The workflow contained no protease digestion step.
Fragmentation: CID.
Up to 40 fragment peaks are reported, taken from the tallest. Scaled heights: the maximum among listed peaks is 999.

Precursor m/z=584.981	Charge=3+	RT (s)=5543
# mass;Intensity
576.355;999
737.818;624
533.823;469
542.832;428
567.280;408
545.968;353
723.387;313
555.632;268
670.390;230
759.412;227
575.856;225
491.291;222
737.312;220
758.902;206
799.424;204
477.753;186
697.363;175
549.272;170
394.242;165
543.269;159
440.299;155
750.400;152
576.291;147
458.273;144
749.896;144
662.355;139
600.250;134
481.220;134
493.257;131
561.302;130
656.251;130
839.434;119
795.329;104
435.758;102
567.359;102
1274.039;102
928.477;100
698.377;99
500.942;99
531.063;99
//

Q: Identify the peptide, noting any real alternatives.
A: ARVITEEEKNFKAFA
Probability correct: 0.99

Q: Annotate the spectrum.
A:
m/z 440.299: b4
m/z 477.753: y8^2
m/z 561.302: y14^3
m/z 670.390: b6
m/z 697.363: y6
m/z 723.387: b12^2
m/z 749.896: b13-H2O^2
m/z 750.400: b13-NH3^2
m/z 758.902: b13^2
m/z 799.424: b7
m/z 928.477: b8